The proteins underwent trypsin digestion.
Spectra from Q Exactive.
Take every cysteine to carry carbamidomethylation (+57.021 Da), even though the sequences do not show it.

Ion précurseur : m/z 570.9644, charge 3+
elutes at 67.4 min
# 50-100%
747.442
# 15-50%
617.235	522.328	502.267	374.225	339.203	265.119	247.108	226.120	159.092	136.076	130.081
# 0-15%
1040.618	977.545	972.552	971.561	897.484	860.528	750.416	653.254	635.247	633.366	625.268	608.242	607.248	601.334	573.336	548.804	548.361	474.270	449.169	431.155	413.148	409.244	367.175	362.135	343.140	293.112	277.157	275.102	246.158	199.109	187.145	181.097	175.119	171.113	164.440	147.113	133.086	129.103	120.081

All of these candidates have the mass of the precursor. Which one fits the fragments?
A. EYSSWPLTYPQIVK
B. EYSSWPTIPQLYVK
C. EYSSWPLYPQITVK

Answer: B

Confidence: 0.99
Peaks accounted for: {"y1-H2O": 129.103, "imm Y": 136.076, "y1": 147.113, "imm W": 159.092, "PT-CO internal": 171.113, "PT-H2O internal": 181.097, "PT internal": 199.109, "PQ internal": 226.120, "a2": 265.119, "b2-H2O": 275.102, "LY internal": 277.157, "b2": 293.112, "IPQ internal": 339.203, "b3-H2O": 362.135, "y6²⁺": 374.225, "y3": 409.244, "b4-H2O": 449.169, "PQLY internal": 502.267, "y4": 522.328, "PQLYV internal": 601.334, "y5-NH3": 633.366, "b5-H2O": 635.247, "b5": 653.254, "y6": 747.442, "y7": 860.528, "y9-H2O": 1040.618}